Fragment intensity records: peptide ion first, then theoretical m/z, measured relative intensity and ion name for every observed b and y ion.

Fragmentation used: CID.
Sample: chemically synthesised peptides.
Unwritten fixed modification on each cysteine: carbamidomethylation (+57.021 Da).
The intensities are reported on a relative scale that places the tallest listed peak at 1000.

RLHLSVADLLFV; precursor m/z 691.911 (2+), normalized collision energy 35
265.15(84) [y2]
270.19(7) [b2]
353.72(1) [b6^2+]
378.24(12) [y3]
389.24(6) [b7^2+]
407.25(11) [b3]
446.75(211) [b8^2+]
491.32(18) [y4]
503.30(664) [b9^2+]
520.34(30) [b4]
557.32(17) [y10^2+]
559.84(932) [b10^2+]
606.35(9) [y5]
607.37(11) [b5]
613.86(2) [y11^2+]
633.37(1000) [b11^2+]
677.39(13) [y6]
706.44(47) [b6]
776.46(3) [y7]
777.47(40) [b7]
863.49(7) [y8]
892.50(77) [b8]
976.57(7) [y9]
1005.58(130) [b9]
1113.63(8) [y10]
1118.67(302) [b10]
1226.71(1) [y11]
1265.74(4) [b11]

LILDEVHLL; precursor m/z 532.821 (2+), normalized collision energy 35
227.18(296) [b2]
241.16(1) [y4^2+]
245.19(22) [y2]
340.26(56) [b3]
382.24(67) [y3]
410.73(15) [b7^2+]
419.74(68) [y7^2+]
455.29(35) [b4]
467.27(78) [b8^2+]
476.28(28) [y8^2+]
481.31(64) [y4]
584.33(28) [b5]
610.36(52) [y5]
683.40(32) [b6]
725.38(196) [y6]
820.46(38) [b7]
838.47(1000) [y7]
933.54(20) [b8]
951.55(15) [y8]

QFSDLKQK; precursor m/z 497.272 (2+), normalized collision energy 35
147.11(16) [y1]
275.17(32) [y2]
276.13(43) [b2]
316.19(12) [y5^2+]
359.71(40) [y6^2+]
360.19(16) [b6^2+]
363.17(7) [b3]
403.27(41) [y3]
424.22(42) [b7^2+]
433.24(68) [y7^2+]
478.19(65) [b4]
516.35(135) [y4]
591.28(24) [b5]
631.38(29) [y5]
718.41(215) [y6]
719.37(113) [b6]
847.43(60) [b7]
865.48(1000) [y7]

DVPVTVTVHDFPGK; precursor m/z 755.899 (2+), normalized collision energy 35
215.10(1) [b2]
301.19(44) [y3]
312.16(6) [b3]
400.21(2) [y7^2+]
411.22(6) [b4]
448.26(60) [y4]
450.73(1) [y8^2+]
500.27(1) [y9^2+]
512.27(8) [b5]
532.27(1) [b10^2+]
550.79(38) [y10^2+]
563.28(25) [y5]
600.32(10) [y11^2+]
611.34(8) [b6]
648.85(1000) [y12^2+]
654.34(2) [b12^2+]
682.85(5) [b13^2+]
698.39(38) [y13^2+]
700.34(83) [y6]
712.39(8) [b7]
799.41(34) [y7]
811.46(3) [b8]
900.46(106) [y8]
948.51(18) [b9]
999.53(53) [y9]
1063.54(48) [b10]
1100.57(81) [y10]
1199.64(14) [y11]
1210.61(60) [b11]
1296.69(26) [y12]
1307.66(1) [b12]
1364.68(4) [b13]

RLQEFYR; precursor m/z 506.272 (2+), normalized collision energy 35
175.12(406) [y1]
264.15(1) [b4^2+]
270.19(62) [b2]
337.68(7) [b5^2+]
338.18(76) [y2]
371.68(13) [y5^2+]
398.25(163) [b3]
419.22(5) [b6^2+]
485.25(1000) [y3]
527.29(944) [b4]
614.29(131) [y4]
674.36(751) [b5]
742.35(272) [y5]
837.43(889) [b6]
855.44(588) [y6]

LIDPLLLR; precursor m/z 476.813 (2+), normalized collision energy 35
175.12(6) [y1]
227.18(255) [b2]
257.69(1) [y4^2+]
288.20(25) [y2]
306.22(16) [y5^2+]
342.20(227) [b3]
363.73(90) [y6^2+]
401.29(16) [y3]
420.27(5) [y7^2+]
439.26(4) [b4]
514.37(9) [y4]
552.34(9) [b5]
611.42(362) [y5]
665.42(20) [b6]
726.45(1000) [y6]
778.51(11) [b7]
839.53(20) [y7]

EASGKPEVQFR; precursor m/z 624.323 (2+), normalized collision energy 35
175.12(1) [y1]
201.09(4) [b2]
288.12(10) [b3]
322.19(15) [y2]
339.68(1) [y5^2+]
345.14(13) [b4]
388.21(11) [y6^2+]
450.25(35) [y3]
452.26(27) [y7^2+]
473.24(28) [b5]
480.77(27) [y8^2+]
524.28(135) [y9^2+]
549.31(63) [y4]
559.80(108) [y10^2+]
570.29(3) [b6]
678.36(16) [y5]
699.33(13) [b7]
775.41(1000) [y6]
798.40(10) [b8]
903.50(15) [y7]
926.46(4) [b9]
960.53(18) [y8]
1047.56(13) [y9]
1073.53(7) [b10]
1118.60(1) [y10]

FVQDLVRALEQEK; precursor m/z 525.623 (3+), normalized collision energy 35
247.14(55) [b2]
267.13(1) [y4^2+]
276.16(1) [y2]
323.67(1) [y5^2+]
359.19(1) [y6^2+]
375.20(9) [b3]
404.21(7) [y3]
429.75(10) [b7^2+]
437.24(32) [y7^2+]
465.26(9) [b8^2+]
486.78(24) [y8^2+]
490.23(11) [b4]
533.26(7) [y4]
543.32(36) [y9^2+]
586.33(6) [b10^2+]
600.83(88) [y10^2+]
603.31(4) [b5]
646.34(4) [y5]
650.36(5) [b11^2+]
664.86(1000) [y11^2+]
702.38(3) [b6]
714.40(78) [y12^2+]
714.88(78) [b12^2+]
717.38(9) [y6]
858.48(1) [b7]
873.48(1) [y7]
929.52(2) [b8]
1042.60(1) [b9]
1085.63(1) [y9]
1171.65(1) [b10]
1200.66(1) [y10]